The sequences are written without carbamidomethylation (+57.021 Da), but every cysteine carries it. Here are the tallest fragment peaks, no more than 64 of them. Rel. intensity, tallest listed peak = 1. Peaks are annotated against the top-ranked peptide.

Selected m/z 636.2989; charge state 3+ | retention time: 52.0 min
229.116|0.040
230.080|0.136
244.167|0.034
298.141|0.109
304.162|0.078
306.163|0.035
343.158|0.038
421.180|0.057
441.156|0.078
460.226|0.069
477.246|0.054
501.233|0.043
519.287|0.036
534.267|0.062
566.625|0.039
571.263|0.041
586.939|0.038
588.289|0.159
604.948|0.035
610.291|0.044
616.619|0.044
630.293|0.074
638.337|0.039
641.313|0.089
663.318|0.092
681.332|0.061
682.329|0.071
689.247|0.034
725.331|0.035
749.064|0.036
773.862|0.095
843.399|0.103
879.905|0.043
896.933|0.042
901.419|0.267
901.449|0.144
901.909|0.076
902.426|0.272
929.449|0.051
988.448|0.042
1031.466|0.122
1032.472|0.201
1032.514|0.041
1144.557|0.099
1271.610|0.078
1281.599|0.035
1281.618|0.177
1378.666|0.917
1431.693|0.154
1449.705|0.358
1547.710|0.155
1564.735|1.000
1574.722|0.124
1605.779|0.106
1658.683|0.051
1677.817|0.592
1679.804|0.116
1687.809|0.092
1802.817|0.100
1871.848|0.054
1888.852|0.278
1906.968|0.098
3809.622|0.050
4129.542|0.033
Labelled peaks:
mz,ion
304.16,y2
588.29,y4
902.43,y6
1031.47,y7
1144.56,y8
1281.62,y9
641.31,y9 2+
1378.67,y10
1449.71,y11
1564.74,y12
1677.82,y13
230.08,b2
343.16,b3
571.26,y4-NH3
681.33,y10-NH3 2+
1431.69,y11-H2O
1547.71,y12-NH3
773.86,y12-H2O 2+
441.16,b4-NH3
988.45,b9-NH3
630.29,precursor-H2O 3+
477.25,PHIE internal
Leading candidate: DNIDAPHIEWQHFER
Match probability: 0.98
Modifications: none
Elemental formula: C85H119N25O26
Mass error: -0.5 ppm
Share of listed intensity explained: 60%
Cleavages seen: 10 of 14
Neutral mass: 1905.875 Da
Residues whose order the peaks leave open: D1-N2, W10-Q11, H12-F13, E14-R15

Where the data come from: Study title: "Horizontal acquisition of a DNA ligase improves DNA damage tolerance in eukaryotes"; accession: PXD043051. Source organism: Adineta vaga. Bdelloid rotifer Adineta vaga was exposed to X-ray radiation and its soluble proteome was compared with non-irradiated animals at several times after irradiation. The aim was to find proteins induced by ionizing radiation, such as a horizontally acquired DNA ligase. Experimental condition: material: whole animal soluble protein extract. Proteins were digested with trypsin. The mass spectrometer was timsTOF Pro.